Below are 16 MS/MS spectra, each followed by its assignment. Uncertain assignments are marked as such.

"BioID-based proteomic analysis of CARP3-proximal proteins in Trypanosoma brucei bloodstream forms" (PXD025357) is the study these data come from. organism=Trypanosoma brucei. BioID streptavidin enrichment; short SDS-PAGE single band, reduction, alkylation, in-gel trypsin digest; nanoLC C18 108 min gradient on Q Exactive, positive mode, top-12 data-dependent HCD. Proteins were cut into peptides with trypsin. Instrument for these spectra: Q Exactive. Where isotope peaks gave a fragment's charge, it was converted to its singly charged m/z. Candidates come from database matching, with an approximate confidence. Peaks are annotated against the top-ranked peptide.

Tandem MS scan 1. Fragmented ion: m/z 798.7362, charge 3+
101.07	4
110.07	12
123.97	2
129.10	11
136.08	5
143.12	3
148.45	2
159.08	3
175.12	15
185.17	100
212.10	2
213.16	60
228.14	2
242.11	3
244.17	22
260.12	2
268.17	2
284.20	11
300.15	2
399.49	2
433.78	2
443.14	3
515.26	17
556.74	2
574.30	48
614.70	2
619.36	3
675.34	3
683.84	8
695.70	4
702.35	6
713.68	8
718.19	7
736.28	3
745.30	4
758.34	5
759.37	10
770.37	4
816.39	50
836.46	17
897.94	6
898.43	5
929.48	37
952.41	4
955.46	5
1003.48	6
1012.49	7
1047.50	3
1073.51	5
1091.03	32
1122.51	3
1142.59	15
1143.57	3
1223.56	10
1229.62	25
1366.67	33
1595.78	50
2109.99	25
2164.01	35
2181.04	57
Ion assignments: 175.12 y1, 574.30 y5, 702.35 y6, 759.37 y7, 816.39 y8, 929.48 y9, 1142.59 y12, 1229.62 y13, 1366.67 y14, 683.84 y14^2, 897.94 y18^2, 2109.99 y21, 2181.04 y22, 1091.03 y22^2, 213.16 b2, 284.20 b3, 1003.48 y20-NH3^2, 2164.01 y22-NH3, 185.17 a2, 159.08 internal AS, 212.10 internal PN, 228.14 internal LGG, 101.07 imm. Q, 110.07 imm. H
Call: LVASNNNNTVHSGGVLGGQPNSTR as its M+1 isotope
How sure: 0.95
Runners-up: none found
PTMs: none
Bond coverage: 12 of 23
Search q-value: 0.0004
Neutral mass: 2393.187 Da (M+1 peak)

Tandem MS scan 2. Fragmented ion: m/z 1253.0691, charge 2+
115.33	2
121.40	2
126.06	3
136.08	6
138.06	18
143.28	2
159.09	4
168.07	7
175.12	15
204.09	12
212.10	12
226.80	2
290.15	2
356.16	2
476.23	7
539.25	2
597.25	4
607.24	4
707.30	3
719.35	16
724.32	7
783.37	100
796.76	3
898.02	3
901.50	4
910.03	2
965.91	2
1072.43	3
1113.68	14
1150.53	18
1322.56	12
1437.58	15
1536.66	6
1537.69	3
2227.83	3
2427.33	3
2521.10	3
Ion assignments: 175.12 y1, 290.15 y2, 476.23 y3, 719.35 y6, 1150.53 y10, 1322.56 y12, 1437.58 y13, 1536.66 y14, 724.32 b8-H2O, 356.16 internal GPNS, 159.09 imm. W
Call: DAGPNSTVQVVDGN[+0.9840]GC[+57.0215]TLGSVWDR
How sure: 0.90
Runners-up: none found
PTMs: deamidation on N14 and carbamidomethylation on C16
Mass error: -0.1 ppm
Bond coverage: 8 of 23
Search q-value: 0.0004
Neutral mass: 2504.124 Da

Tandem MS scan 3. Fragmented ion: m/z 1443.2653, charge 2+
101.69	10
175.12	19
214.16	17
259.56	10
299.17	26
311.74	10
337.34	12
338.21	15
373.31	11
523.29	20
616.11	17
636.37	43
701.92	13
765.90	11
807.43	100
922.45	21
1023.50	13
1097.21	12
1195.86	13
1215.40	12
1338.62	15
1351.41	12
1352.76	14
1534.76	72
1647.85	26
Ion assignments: 175.12 y1, 807.43 y6, 922.45 y7, 1023.50 y8, 1534.76 y13, 1647.85 y14, 338.21 b3-NH3, 523.29 b5-NH3, 636.37 b6-NH3, 214.16 a2
Call: QILGQLDGGSVAVLPVIDSTN[+0.9840]QYLLDR
How sure: 0.55
Runners-up: none found
Neutral mass: 2884.516 Da

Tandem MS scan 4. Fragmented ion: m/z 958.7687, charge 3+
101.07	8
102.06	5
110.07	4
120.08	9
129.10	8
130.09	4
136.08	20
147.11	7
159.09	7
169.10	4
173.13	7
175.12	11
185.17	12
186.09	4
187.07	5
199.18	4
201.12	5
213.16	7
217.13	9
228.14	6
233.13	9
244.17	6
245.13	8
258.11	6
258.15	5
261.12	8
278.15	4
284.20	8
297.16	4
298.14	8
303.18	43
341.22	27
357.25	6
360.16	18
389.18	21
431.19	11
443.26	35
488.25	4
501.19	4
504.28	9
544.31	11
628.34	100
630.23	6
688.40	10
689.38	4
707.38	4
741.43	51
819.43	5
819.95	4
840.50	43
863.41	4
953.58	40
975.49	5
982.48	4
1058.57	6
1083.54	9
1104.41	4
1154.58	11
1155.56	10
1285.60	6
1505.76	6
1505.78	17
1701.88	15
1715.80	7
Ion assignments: 175.12 y1, 303.18 y2, 628.34 y5, 741.43 y6, 840.50 y7, 953.58 y8, 258.11 b3, 501.19 b6, 630.23 b7, 1104.41 b11, 101.07 a2, 185.17 internal VL-CO, 187.07 internal GE, 213.16 internal VL, 228.14 internal LGG, 258.15 internal TGV, 102.06 imm. E
Call: AGEDGAEMDDLGGESDDTGVLVIPLDQR
How sure: 0.90
Runners-up: none found
PTMs: none
Mass error: -1.0 ppm
Bond coverage: 10 of 27
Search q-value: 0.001
Neutral mass: 2873.284 Da

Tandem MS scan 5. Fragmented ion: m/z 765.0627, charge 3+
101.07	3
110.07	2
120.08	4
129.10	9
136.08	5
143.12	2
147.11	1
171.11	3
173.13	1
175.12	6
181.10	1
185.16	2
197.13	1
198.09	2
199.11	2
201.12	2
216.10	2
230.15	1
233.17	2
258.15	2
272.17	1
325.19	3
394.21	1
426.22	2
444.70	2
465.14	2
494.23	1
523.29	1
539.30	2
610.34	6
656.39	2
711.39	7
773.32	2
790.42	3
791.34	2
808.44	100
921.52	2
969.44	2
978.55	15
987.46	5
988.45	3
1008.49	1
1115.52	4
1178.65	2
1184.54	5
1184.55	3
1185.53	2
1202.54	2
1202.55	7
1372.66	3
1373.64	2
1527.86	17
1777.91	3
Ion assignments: 175.12 y1, 426.22 y3, 539.30 y4, 610.34 y5, 711.39 y6, 808.44 y7, 921.52 y8, 978.55 y9, 1178.65 y11, 465.14 b4, 791.34 b7, 444.70 b8^2, 987.46 b9, 494.23 b9^2, 1115.52 b10, 1202.55 b11, 1372.66 b13, 790.42 y7-H2O, 773.32 b7-H2O, 969.44 b9-H2O, 1184.54 b11-H2O, 1185.53 b11-NH3, 143.12 internal LG-CO, 171.11 internal LG, 173.13 internal SL-CO, 181.10 internal PT-H2O, 197.13 internal PV, 198.09 internal QS-H2O, 199.11 internal PT, 201.12 internal SL, 216.10 internal QS, 230.15 internal TK, 258.15 internal SLG, 325.19 internal PVQ, 523.29 internal PTPVQ, 101.07 imm. Q, 110.07 imm. H, 136.08 imm. Y
Call: C[+39.9949]GYTKPTPVQSLGIPTALNHR
How sure: 0.70
Runners-up: none found
Neutral mass: 2292.166 Da

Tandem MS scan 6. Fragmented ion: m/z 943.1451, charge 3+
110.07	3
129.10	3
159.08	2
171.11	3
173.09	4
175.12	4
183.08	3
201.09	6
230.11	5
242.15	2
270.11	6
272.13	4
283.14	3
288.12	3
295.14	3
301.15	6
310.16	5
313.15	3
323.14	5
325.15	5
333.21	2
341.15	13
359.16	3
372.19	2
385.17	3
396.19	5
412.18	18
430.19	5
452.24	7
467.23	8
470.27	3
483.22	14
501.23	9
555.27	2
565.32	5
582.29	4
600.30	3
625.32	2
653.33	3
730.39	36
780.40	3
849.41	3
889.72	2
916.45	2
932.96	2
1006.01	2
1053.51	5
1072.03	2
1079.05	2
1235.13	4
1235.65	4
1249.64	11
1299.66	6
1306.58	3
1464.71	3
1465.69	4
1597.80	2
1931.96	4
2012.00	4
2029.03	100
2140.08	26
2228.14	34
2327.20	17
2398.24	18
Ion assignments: 333.21 y3, 470.27 y4, 730.39 y6, 916.45 y8, 1053.51 y9, 1249.64 y11, 625.32 y11^2, 1464.71 y13, 129.10 y1-H2O, 780.40 y14-H2O^2, 110.07 imm. H
Call: PEEASAAAVAQPKLSQPVHADPYHSVK
How sure: 0.90
Runners-up: none found
PTMs: none
Mass error: -5.9 ppm
Bond coverage: 7 of 26
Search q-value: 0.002
Neutral mass: 2826.413 Da

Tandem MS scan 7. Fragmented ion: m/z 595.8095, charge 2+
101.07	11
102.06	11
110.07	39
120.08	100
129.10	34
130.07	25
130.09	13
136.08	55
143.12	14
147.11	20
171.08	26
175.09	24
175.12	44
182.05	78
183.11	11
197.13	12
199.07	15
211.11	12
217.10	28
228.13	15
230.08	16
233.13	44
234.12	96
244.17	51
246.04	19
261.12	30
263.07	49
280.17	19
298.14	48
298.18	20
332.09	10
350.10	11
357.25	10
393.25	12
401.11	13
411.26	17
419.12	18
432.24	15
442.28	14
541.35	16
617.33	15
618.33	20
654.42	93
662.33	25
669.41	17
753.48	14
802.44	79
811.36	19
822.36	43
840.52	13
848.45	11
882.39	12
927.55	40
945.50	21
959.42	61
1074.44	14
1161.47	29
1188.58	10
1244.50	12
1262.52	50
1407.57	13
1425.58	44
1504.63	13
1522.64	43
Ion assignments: 147.11 y1, 244.17 y2, 357.25 y3, 654.42 y6, 753.48 y7, 840.52 y8, 927.55 y9, 263.07 b2, 350.10 b3, 129.10 y1-H2O, 130.09 y1-NH3, 199.07 b2-CH4SO, 332.09 b3-H2O, 419.12 b4-H2O
Call: DM[+15.9949]SSVPVTLPK as its M+1 isotope
How sure: 0.99
Runners-up: none found
PTMs: oxidation on M2
Bond coverage: 7 of 10
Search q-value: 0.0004
Neutral mass: 1189.604 Da (M+1 peak)

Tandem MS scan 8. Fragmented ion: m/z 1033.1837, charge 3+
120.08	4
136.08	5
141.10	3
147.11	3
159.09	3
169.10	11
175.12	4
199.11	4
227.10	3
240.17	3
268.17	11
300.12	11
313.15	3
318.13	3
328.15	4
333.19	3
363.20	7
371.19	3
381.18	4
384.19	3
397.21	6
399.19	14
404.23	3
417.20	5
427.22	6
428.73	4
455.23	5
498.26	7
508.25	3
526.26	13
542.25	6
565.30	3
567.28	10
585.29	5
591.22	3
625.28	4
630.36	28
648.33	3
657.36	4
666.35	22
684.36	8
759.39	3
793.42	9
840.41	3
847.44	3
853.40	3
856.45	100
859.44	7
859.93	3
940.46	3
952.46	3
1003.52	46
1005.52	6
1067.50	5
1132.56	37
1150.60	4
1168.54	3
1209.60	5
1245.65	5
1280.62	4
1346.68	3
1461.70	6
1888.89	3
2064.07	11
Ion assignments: 175.12 y1, 363.20 y3, 630.36 y6, 759.39 y7, 856.45 y8, 428.73 y8^2, 1003.52 y9, 1132.56 y10, 1245.65 y11, 318.13 b3, 417.20 b4, 585.29 b6, 684.36 b7, 1209.60 b13, 300.12 b3-H2O, 399.19 b4-H2O, 567.28 b6-H2O, 666.35 b7-H2O, 141.10 internal PA-CO, 169.10 internal PA, 199.11 internal PT, 227.10 internal PE, 268.17 internal VPA, 313.15 internal PSQ, 328.15 internal PTE, 384.19 internal PSQA, 397.21 internal EPAV, 427.22 internal PTEV, 455.23 internal PSQAA, 526.26 internal PSQAAA, 542.25 internal PTEVD, 120.08 imm. F
Call: ETSVPAVPSQAAAPTEVDTLEFPEPAVSTR as its M+1 isotope
How sure: 0.99
Runners-up: none found
PTMs: none
Bond coverage: 13 of 29
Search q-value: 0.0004
Neutral mass: 3096.529 Da (M+1 peak)

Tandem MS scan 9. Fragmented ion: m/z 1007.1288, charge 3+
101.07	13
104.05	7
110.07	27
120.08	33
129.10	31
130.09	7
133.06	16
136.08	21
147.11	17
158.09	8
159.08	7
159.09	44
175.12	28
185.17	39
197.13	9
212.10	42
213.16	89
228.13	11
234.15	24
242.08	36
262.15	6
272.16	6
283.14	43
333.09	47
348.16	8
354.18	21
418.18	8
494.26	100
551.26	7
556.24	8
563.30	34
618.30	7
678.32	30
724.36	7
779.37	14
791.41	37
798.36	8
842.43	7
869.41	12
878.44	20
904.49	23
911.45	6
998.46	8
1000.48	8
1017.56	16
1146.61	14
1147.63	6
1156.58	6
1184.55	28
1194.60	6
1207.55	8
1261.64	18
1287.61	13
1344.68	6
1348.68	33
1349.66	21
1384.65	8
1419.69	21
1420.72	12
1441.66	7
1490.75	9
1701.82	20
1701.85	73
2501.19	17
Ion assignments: 175.12 y1, 262.15 y2, 998.46 y8, 1184.55 y10, 333.09 b3, 158.09 y1-NH3, 1207.55 y21-NH3^2, 101.07 imm. Q, 104.05 imm. M, 120.08 imm. F
Call: DC[+57.0215]GLAAQNLSAMDLDKMSVETFEVMSR as its M+1 isotope
How sure: 0.55
Runners-up: none found
Neutral mass: 3018.365 Da (M+1 peak)

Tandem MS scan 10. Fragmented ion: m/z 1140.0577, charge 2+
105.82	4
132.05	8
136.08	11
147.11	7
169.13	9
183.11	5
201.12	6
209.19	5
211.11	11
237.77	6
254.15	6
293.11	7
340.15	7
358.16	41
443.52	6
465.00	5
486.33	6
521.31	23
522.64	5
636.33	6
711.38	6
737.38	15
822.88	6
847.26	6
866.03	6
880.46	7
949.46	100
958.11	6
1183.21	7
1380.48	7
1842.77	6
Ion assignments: 147.11 y1, 521.31 y5, 636.33 y6, 737.38 y7, 949.46 y9, 358.16 b3, 211.11 b2-H2O, 340.15 b3-H2O, 201.12 a2, 254.15 internal PVG, 293.11 internal EY, 136.08 imm. Y
Call: EVEYPVGVQTEVPDTN[+0.9840]GGLFK
How sure: 0.90
Runners-up: none found
PTMs: deamidation on N16
Mass error: +0.1 ppm
Bond coverage: 6 of 20
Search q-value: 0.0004
Neutral mass: 2278.101 Da

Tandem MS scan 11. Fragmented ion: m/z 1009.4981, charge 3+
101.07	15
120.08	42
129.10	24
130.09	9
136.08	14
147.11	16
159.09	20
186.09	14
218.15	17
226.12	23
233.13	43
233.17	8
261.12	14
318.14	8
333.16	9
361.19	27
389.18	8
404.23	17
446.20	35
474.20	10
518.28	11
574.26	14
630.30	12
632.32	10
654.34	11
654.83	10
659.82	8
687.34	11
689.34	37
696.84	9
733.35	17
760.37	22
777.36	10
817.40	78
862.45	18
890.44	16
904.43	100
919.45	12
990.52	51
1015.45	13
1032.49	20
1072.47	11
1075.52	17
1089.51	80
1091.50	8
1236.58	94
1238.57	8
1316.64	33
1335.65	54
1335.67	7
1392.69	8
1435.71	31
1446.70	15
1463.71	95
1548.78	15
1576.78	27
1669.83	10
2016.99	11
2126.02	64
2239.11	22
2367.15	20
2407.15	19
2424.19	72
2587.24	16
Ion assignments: no assignments
Call: no reliable match
Neutral mass: 3025.472 Da

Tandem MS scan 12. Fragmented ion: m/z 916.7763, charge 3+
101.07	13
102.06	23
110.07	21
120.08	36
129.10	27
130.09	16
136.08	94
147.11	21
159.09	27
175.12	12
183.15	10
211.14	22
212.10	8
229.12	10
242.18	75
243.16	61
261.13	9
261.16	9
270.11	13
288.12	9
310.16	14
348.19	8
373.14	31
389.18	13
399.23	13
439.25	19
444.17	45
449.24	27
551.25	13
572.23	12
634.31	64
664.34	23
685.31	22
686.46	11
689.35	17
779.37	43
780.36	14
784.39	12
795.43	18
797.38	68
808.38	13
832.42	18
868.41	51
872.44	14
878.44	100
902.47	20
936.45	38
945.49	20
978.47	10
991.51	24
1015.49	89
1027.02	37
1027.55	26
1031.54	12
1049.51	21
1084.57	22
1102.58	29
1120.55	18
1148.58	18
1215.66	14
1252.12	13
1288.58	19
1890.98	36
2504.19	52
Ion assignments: 147.11 y1, 348.19 y4, 449.24 y5, 634.31 y7, 797.38 y8, 868.41 y9, 1015.49 y10, 1288.58 y12, 399.23 b4, 1027.55 b10, 1084.57 b11, 129.10 y1-H2O, 130.09 y1-NH3, 779.37 y8-H2O, 780.36 y8-NH3, 795.43 b8-H2O, 439.25 internal PLID, 101.07 imm. Q, 120.08 imm. F, 136.08 imm. Y
Call: TSPLIDSVVDGYNVC[+57.0215]IFAYGQTGSGK
How sure: 0.90
Runners-up: none found
PTMs: carbamidomethylation on C15
Mass error: -1.5 ppm
Bond coverage: 11 of 25
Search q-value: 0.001
Neutral mass: 2747.307 Da

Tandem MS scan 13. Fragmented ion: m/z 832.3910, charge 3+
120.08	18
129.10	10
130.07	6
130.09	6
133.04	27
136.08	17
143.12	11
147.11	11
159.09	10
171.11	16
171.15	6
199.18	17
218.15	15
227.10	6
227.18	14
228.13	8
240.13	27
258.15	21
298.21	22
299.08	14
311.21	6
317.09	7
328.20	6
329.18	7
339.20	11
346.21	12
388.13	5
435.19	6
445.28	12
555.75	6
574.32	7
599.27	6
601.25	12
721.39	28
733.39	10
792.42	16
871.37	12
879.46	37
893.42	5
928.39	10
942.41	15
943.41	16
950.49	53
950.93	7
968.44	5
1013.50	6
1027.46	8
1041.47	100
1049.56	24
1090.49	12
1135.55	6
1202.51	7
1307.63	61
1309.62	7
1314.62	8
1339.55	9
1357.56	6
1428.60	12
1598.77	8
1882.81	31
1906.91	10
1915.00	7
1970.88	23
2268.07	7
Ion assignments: 147.11 y1, 218.15 y2, 346.21 y3, 445.28 y4, 574.32 y5, 721.39 y6, 792.42 y7, 879.46 y8, 950.49 y9, 1049.56 y10, 599.27 b5, 871.37 b7, 942.41 b8, 1041.47 b9, 129.10 y1-H2O, 130.09 y1-NH3, 328.20 y3-H2O, 329.18 y3-NH3, 1357.56 b12-H2O, 1428.60 b13-H2O, 143.12 internal AV-CO, 171.11 internal AV, 228.13 internal VQ, 240.13 internal SAV-H2O, 258.15 internal SAV, 435.19 internal SAFE, 120.08 imm. F, 133.04 imm. C(cam), 943.41 b8 iso1
Call: IPMC[+57.0215]PE[+14.0157]EAVC[+57.0215]SSAVASAFEVQAK
How sure: 0.45
Runners-up: IPMC[+57.0215]PEE[+14.0157]AVC[+57.0215]SSAVASAFEVQAK (confidence 0.45)
The peaks do not settle the modification site.
Neutral mass: 2494.151 Da

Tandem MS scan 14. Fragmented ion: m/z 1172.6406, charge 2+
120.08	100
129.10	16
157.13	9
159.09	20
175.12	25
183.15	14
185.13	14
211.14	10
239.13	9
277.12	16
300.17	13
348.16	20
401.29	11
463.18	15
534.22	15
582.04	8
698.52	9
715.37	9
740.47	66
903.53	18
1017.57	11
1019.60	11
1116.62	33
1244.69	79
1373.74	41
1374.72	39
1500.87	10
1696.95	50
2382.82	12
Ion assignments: 175.12 y1, 401.29 y3, 740.47 y6, 903.53 y7, 1017.57 y8, 1116.62 y9, 1244.69 y11, 1373.74 y12, 1696.95 y15, 185.13 b2, 157.13 a2, 183.15 internal PL-CO, 211.14 internal PL, 277.12 internal FE, 348.16 internal AFE, 463.18 internal FEAD, 120.08 imm. F
Call: LAFEADPLLEGAVNYPIELLR as its M+1 isotope
How sure: 0.99
Runners-up: none found
PTMs: none
Bond coverage: 10 of 20
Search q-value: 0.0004
Neutral mass: 2343.267 Da (M+1 peak)

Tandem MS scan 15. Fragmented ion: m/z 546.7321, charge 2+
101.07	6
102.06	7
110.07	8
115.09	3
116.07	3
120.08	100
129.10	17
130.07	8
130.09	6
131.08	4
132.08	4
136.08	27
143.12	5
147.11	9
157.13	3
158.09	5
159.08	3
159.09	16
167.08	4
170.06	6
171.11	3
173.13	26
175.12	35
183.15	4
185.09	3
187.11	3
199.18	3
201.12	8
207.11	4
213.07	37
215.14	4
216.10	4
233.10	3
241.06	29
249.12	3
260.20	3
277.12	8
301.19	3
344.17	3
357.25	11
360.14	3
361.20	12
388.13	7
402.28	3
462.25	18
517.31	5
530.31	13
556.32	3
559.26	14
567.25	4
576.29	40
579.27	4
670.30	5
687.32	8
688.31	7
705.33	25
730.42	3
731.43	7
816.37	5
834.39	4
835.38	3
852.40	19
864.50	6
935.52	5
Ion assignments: no assignments
Call: no reliable match
Neutral mass: 1091.450 Da

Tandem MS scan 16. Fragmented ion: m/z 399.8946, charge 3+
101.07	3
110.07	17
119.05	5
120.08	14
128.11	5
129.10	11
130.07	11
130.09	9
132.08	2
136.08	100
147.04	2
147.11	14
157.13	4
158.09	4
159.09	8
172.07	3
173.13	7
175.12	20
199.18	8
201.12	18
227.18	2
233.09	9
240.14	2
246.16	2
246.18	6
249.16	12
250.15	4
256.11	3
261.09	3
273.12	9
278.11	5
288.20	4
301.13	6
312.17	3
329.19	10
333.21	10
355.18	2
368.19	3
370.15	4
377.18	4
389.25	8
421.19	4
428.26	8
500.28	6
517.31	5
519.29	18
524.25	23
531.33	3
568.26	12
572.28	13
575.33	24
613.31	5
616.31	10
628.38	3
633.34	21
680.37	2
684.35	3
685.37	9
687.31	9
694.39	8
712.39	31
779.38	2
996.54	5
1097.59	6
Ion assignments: 175.12 y1, 329.19 y3, 428.26 y4, 575.33 y5, 712.39 y6, 996.54 y9, 1097.59 y10, 201.12 b2, 158.09 y1-NH3, 312.17 y3-NH3, 240.14 b3-H2O, 173.13 a2, 273.12 internal TGN, 110.07 imm. H, 120.08 imm. F
Call: VTGNIHFVPGR as its M+1 isotope
How sure: 0.90
Runners-up: none found
PTMs: none
Bond coverage: 7 of 10
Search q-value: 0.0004
Neutral mass: 1196.662 Da (M+1 peak)